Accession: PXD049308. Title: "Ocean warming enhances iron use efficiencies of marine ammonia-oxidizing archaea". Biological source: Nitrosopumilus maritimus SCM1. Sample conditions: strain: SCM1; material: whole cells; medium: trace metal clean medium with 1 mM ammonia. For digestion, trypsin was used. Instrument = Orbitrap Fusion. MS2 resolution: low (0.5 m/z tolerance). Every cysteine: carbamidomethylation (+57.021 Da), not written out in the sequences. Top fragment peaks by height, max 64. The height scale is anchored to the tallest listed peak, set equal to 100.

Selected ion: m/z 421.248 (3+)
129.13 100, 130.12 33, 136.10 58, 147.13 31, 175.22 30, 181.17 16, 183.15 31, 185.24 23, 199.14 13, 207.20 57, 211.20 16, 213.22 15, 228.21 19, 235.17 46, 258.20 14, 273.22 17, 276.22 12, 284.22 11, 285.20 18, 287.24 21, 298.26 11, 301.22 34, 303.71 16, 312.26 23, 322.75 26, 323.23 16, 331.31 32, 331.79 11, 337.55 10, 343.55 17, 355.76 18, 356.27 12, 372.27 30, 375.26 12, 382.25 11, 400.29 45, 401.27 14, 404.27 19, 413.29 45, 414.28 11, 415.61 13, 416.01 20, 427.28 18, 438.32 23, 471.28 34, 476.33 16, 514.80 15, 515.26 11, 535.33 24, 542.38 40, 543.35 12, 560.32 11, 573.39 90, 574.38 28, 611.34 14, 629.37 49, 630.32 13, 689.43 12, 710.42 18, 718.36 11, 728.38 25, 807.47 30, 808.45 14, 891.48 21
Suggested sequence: KVINPHPTVEK
Confidence in the match: secure
Runners-up: -
Elemental formula: C57H96N16O16 | Monoisotopic mass: 1260.7190 Da | Intensity explained: 34% | Bonds covered: 8 of 10 | Taxon: Nitrosopumilus maritimus | Precursor neutral mass: 1260.722 Da
Peak annotations: 129.13: y1-H2O; 573.39: y5; 147.13: y1; 807.47: y7; 574.38: y5 M+1; 438.32: b4-NH3; 287.24: y5^2+; 404.27: y7^2+; 228.21: b2; 710.42: y6; 355.76: y6^2+; 476.33: y4; 323.23: b3-H2O; 211.20: b2-NH3; 258.20: y2-H2O; 808.45: y7 M+1; 415.61: p-H2O^3+; 375.26: y3; 276.22: y2; 689.43: b6